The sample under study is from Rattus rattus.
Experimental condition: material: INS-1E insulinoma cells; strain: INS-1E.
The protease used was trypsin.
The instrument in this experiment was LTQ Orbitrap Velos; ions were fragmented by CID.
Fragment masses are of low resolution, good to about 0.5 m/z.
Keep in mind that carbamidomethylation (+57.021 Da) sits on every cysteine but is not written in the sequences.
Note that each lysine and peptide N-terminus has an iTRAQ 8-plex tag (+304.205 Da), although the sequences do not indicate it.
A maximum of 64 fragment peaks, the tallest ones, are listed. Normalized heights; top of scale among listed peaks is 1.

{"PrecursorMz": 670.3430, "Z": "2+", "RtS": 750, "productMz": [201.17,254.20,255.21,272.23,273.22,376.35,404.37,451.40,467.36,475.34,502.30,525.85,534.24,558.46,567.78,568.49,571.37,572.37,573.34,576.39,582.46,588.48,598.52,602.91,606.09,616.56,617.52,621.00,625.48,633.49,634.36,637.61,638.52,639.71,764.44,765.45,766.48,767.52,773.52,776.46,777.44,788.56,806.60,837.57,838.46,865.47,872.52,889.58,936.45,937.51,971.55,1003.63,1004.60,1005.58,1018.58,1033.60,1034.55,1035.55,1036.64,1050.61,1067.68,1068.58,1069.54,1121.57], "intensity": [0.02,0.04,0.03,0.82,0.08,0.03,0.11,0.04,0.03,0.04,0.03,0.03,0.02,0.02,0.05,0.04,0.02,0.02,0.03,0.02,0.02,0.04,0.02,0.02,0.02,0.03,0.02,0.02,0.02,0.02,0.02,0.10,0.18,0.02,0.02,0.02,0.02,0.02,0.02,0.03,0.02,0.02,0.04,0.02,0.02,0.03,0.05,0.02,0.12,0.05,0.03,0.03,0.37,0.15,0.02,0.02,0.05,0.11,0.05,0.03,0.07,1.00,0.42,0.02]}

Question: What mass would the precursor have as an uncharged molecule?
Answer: Using (m/z − 1.00728) × 2, the mass is 1338.671 Da.

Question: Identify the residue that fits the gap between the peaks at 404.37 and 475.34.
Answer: The distance between the peaks is 70.97, which fits the residue mass of alanine (A), 71.04.

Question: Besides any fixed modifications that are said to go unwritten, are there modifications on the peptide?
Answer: Yes; oxidation on M6.

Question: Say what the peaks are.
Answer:
272.23,y_2
764.44,y_6
865.47,y_7
936.45,y_8
404.37,b_1
475.34,b_2
576.39,b_3
806.60,b_5
1068.58,b_7
254.20,y_2-H2O
1050.61,b_7-H2O
376.35,a_1
937.51,y_8 isotope
1069.54,b_7 isotope

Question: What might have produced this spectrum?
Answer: VATTEM(ox)DPR, 0.95

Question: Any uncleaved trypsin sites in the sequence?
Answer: No missed cleavages.

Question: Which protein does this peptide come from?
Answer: RCG25289 (Epm2aip1, A6I3J2, Rattus norvegicus), residues 587 to 595.

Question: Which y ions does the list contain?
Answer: y2, y6, y7 and y8.